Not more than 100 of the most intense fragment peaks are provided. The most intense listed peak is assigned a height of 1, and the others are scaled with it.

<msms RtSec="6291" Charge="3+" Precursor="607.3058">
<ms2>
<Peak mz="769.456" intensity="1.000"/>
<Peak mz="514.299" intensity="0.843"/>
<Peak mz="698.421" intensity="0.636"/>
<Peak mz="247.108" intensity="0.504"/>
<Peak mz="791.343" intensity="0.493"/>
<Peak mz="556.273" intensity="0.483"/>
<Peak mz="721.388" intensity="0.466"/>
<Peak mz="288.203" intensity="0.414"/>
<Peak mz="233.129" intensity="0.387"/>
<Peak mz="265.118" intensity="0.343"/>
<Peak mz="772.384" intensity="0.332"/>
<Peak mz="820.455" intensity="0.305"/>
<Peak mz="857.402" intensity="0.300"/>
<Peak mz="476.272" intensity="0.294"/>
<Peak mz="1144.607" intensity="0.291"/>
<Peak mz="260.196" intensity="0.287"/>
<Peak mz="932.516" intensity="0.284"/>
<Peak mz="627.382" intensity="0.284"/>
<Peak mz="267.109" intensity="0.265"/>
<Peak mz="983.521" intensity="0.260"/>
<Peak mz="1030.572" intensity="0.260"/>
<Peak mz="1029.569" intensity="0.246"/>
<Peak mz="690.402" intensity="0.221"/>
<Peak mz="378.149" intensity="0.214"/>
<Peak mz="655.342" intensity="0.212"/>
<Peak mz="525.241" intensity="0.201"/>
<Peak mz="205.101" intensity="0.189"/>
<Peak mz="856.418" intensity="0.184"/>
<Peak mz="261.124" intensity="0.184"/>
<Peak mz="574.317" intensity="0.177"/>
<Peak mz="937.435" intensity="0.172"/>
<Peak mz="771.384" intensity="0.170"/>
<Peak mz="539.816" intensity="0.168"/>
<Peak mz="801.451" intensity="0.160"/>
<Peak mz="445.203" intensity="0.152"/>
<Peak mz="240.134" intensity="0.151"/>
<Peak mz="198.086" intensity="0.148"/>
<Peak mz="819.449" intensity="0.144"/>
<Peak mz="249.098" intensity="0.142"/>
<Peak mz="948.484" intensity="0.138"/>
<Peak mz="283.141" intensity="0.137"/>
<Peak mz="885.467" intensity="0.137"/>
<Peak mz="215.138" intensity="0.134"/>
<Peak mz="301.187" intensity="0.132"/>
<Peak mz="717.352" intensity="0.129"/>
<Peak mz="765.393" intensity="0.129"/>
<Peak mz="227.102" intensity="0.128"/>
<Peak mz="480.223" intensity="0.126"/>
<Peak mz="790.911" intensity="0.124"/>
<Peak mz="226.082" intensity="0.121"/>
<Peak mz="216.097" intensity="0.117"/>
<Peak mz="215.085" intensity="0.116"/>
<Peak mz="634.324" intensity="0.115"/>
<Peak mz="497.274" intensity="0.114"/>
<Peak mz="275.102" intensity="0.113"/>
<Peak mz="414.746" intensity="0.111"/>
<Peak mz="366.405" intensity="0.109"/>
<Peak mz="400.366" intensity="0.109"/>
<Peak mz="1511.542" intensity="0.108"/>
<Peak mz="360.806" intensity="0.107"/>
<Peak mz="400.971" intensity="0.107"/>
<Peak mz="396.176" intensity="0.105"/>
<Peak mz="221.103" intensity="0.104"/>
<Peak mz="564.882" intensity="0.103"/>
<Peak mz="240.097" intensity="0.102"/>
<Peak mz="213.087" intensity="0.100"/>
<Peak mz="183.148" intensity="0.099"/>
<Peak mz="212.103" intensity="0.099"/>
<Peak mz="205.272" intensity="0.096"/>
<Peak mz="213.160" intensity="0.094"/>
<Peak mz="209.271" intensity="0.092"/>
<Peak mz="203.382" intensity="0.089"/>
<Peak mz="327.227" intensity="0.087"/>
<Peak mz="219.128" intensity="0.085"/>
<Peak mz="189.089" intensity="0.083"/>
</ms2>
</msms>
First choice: EHPGQQNPYAALPELR
Reliability: 99%
Molecular formula: C80H122N24O25; Share of listed intensity explained: 34%; Bond coverage: 8 of 15; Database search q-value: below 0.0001; Protein's organism: Chlorobaculum tepidum; Measured neutral mass: 1818.896 Da; Order not shown by the fragments: E1-H2, P3-N7, P13-E14, L15-R16
Assignments:
769.456,y7
514.299,y4
698.421,y6
791.343,b7
288.203,y2
932.516,y8
627.382,y5
267.109,b2
1030.572,y9 isotope
1029.569,y9
525.241,int(PGQQN)
249.098,b2-H2O
283.141,int(PGQ)
497.274,y4-NH3
396.176,b7^2+

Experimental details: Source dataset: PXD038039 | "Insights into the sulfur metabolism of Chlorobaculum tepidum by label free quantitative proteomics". Sample source (organism): Chlorobaculum tepidum TLS. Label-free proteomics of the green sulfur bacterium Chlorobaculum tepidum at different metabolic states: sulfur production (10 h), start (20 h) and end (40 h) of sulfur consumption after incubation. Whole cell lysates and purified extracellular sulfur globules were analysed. Sample conditions: material: whole cell lysate; time: 40 hours post incubation. The proteins had been digested by trypsin. The fragments were produced by HCD.